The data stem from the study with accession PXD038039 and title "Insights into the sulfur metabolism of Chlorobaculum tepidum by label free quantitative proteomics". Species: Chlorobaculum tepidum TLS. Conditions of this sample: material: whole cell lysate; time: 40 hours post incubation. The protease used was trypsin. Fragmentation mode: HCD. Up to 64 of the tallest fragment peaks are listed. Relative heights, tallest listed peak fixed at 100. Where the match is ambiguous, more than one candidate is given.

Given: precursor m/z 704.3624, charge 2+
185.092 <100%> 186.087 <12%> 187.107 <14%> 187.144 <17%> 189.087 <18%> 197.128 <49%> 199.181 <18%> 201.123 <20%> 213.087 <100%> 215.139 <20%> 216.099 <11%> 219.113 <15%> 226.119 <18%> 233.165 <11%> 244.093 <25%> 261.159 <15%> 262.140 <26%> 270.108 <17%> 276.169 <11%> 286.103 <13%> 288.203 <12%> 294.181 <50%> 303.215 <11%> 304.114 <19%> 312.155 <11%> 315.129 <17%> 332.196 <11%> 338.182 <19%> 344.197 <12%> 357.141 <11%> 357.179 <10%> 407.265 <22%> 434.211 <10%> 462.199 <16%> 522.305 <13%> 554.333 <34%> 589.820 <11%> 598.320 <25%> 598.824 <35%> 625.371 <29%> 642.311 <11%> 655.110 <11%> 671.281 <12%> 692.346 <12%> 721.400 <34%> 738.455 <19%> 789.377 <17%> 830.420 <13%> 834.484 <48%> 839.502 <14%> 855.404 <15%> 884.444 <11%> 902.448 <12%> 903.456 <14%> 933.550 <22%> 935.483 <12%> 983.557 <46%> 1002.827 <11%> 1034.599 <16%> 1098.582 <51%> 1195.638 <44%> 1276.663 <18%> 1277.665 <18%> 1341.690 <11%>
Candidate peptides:
#1 PDPDGSTIAFIFK (99%)
Formula: C66H98N14O20
Cleavages seen: 9 of 12
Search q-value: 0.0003
From protein: Elongation factor G (fusA-2, Q8KG26)
Position in protein: 301-313
Measured neutral mass: 1406.710 Da
Termini: one end was not made by the enzyme
Order not shown by the fragments: P1-D2, G5-S6, F12-K13
Identified fragments:
185.092 <100%>[a2] 186.087 <12%>[?] 187.107 <14%>[?] 187.144 <17%>[?] 189.087 <18%>[?] 197.128 <49%>[?] 199.181 <18%>[?] 201.123 <20%>[?] 213.087 <100%>[b2] 215.139 <20%>[?] 216.099 <11%>[?] 219.113 <15%>[?] 226.119 <18%>[?] 233.165 <11%>[?] 244.093 <25%>[?] 261.159 <15%>[?] 262.140 <26%>[?] 270.108 <17%>[int(PDG)] 276.169 <11%>[y2-H2O] 286.103 <13%>[?] 288.203 <12%>[?] 294.181 <50%>[y2] 303.215 <11%>[?] 304.114 <19%>[?] 312.155 <11%>[?] 315.129 <17%>[?] 332.196 <11%>[int(IAF)] 338.182 <19%>[?] 344.197 <12%>[?] 357.141 <11%>[int(PDGS)] 357.179 <10%>[?] 407.265 <22%>[y3] 434.211 <10%>[?] 462.199 <16%>[?] 522.305 <13%>[?] 554.333 <34%>[y4] 589.820 <11%>[?] 598.320 <25%>[y11 2+] 598.824 <35%>[y11 2+ isotope] 625.371 <29%>[y5] 642.311 <11%>[?] 655.110 <11%>[?] 671.281 <12%>[?] 692.346 <12%>[?] 721.400 <34%>[?] 738.455 <19%>[y6] 789.377 <17%>[?] 830.420 <13%>[?] 834.484 <48%>[?] 839.502 <14%>[y7] 855.404 <15%>[?] 884.444 <11%>[?] 902.448 <12%>[?] 903.456 <14%>[?] 933.550 <22%>[?] 935.483 <12%>[?] 983.557 <46%>[y9] 1002.827 <11%>[?] 1034.599 <16%>[?] 1098.582 <51%>[y10] 1195.638 <44%>[y11] 1276.663 <18%>[?] 1277.665 <18%>[?] 1341.690 <11%>[?]